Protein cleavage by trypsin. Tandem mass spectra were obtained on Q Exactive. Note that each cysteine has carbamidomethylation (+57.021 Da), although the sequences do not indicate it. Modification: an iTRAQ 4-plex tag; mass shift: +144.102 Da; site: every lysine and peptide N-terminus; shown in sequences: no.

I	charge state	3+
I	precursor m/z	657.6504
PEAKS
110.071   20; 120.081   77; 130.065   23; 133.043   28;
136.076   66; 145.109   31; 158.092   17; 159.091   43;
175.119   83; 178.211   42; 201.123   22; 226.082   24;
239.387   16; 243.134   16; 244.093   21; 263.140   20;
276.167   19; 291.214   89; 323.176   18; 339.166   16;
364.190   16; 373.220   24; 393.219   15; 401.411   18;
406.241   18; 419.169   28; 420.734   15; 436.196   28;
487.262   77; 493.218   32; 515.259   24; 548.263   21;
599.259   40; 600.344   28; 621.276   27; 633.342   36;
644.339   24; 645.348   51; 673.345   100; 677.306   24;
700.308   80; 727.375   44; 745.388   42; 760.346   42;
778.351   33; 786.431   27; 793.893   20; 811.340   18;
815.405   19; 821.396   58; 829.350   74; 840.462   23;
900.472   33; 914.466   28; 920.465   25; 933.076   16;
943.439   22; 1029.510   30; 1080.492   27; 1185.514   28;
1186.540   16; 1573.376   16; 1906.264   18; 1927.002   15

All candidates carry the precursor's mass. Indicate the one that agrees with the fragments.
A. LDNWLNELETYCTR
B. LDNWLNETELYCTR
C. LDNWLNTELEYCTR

A
Matched ions (b and y): 13 for A, 11 for B and 10 for C.

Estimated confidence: 99%
Interpreted peaks: immonium C(cam) 133.04; immonium Y 136.08; intact tag 145.11; y1-17 158.09; immonium W 159.09; y1 175.12; y2 276.17; b2 373.22; y3-17 419.17; y3 436.20; b3 487.26; y4 599.26; a4 645.35; b4 673.35; y5 700.31; b5 786.43; y6-18 811.34; y6 829.35; b6 900.47; b7 1029.51; y9 1185.51